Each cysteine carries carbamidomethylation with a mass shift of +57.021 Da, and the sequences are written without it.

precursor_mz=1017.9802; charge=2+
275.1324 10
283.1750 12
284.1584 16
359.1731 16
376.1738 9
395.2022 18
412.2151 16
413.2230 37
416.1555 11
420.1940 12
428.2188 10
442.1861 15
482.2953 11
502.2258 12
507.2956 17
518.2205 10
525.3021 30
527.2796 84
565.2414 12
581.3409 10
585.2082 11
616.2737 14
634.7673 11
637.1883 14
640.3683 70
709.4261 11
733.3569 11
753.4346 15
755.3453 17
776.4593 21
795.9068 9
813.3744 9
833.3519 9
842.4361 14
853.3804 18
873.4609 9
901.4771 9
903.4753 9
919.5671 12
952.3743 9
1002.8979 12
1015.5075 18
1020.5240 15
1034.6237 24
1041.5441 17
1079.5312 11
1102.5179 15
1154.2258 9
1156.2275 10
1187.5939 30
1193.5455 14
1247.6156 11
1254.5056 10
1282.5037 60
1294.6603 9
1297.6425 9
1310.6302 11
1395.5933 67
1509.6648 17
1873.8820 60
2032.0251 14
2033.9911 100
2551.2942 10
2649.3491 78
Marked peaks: y5+ at 527.2796, y6+ +L at 640.3683, y10+ at 1034.6237, b5+ at 637.1883, b11+ at 1282.5037, b12+ +I at 1395.5933, y4-H2O+ at 412.2151, y9-H2O+ at 919.5671, a11+ at 1254.5056, internal PVS at 284.1584
Matches:
- NAMCCYNSPAIILPVSQP - 0.90
Modified residues: only the fixed ones
Molecular formula: C87H139N23O27S3
Mass error: +4.2 ppm
Explained intensity: 29%
Organism: Mus musculus

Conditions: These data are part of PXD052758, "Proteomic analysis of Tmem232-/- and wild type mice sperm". Organism(s): Mus musculus. The sample: material: sperm from caudal epididymis; time: 8 weeks old; multiplexed genotypes: Tmem232 knockout and wild type. The digesting enzyme was trypsin. Mass spectrometer: timsTOF Pro. Processing: isotope clusters collapsed and converted to charge 1; other peaks left as measured.